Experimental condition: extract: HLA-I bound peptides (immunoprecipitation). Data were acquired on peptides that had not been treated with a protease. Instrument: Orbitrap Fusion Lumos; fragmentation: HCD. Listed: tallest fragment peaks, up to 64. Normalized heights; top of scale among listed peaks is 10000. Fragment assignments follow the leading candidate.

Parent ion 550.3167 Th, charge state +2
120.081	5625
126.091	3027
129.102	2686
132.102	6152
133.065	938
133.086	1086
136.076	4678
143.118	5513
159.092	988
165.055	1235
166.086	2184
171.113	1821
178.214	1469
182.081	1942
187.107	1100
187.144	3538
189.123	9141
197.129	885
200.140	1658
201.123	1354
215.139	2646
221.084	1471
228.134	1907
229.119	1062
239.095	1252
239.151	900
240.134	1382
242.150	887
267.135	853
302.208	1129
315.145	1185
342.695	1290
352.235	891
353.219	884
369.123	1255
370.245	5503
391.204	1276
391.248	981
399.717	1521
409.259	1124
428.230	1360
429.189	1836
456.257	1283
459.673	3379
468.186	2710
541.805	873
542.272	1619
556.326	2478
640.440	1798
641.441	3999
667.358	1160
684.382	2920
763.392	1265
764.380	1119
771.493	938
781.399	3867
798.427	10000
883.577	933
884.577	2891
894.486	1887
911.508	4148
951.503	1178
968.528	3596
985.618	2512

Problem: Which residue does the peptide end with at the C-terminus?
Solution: L/I = leucine or isoleucine.

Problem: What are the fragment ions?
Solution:
| m/z | ion |
|---|---|
| 132.102 | y1 +L |
| 189.123 | y2 +G |
| 302.208 | y3 +L |
| 370.245 | b3 +KQI |
| 556.326 | b4 +W |
| 684.382 | b5 +Q |
| 342.695 | b5++ |
| 798.427 | b6 +N |
| 399.717 | b6++ |
| 911.508 | b7 +L |
| 456.257 | b7++ |
| 968.528 | b8 +G |
| 171.113 | y2-H2O |
| 239.151 | b2-H2O |
| 240.134 | b2-NH3 |
| 352.235 | b3-H2O |
| 353.219 | b3-NH3 |
| 667.358 | b5-NH3 |
| 781.399 | b6-NH3 |
| 391.204 | b6-NH3++ |
| 894.486 | b7-NH3 |
| 951.503 | b8-NH3 |
| 541.805 | precursor-NH3++ |
| 200.140 | int. NL-CO |
| 228.134 | int. NL |
| 242.150 | int. QI |
| 315.145 | int. WQ |
| 428.230 | int. QIW |
| 429.189 | int. WQN |
| 542.272 | int. IWQN |
| 159.092 | imm(W) |

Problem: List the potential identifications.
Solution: KQIWQNLGL (99%)

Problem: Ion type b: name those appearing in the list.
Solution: b3, b4, b5, b6, b7 and b8.

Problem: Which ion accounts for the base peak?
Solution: It is b6 at m/z 798.427: the first 6 residues (KQIWQN), charge 1+.